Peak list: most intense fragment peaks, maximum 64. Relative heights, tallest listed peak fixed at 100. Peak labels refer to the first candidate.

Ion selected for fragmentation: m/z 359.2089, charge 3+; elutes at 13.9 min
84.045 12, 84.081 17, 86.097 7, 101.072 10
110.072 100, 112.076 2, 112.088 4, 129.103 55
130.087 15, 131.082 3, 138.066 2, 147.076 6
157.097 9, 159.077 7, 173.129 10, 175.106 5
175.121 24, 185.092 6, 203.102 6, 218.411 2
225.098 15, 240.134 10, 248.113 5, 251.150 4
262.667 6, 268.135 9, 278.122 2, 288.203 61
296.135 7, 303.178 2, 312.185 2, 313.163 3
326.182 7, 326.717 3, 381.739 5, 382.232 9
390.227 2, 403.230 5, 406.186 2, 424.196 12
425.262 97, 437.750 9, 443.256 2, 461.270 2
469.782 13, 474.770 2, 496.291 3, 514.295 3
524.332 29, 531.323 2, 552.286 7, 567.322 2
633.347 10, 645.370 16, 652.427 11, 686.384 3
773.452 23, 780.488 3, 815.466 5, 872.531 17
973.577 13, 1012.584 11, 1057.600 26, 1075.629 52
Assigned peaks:
- y1, 175.121
- y2, 288.203
- y3, 425.262
- y4, 524.332
- y4^2, 262.667
- y5, 652.427
- y5^2, 326.717
- y6, 780.488
- y8^2, 469.782
- b2, 225.098
- b3, 296.135
- b4, 424.196
- b5, 552.286
- b6^2, 326.182
- y6-17^2, 382.232
- y8-17^2, 461.270
- b3-18, 278.122
- b4-18, 406.186
- b5-17^2, 268.135
- b6-18, 633.347
- int(SA-28), 131.082
- int(SA), 159.077
- int(HL), 251.150
- immonium Q-17, 84.045
- immonium K-17, 84.081
- immonium L/I, 86.097
- immonium Q, 101.072
- immonium H, 110.072
- immonium R-17, 112.088
Best hit: HSAQKVHLR (0.99)
PTMs: none
Elemental formula: C46H78N18O12
Calculated mass: 1074.6047 Da
Error: +0.2 ppm
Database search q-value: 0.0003
Precursor neutral mass: 1074.605 Da
Another precursor seems to contribute: TTVKNKDIR (3+), giving b2 203.102, y3 403.230, y4 531.323, y5 645.370, y7 872.531, y8 973.577

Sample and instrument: Material from Homo sapiens was analysed. Recorded for this sample: extract: MHC class I immunoprecipitated peptides. Enzyme field: none; sample not digested. The mass spectrometer used for acquisition was orbitrap.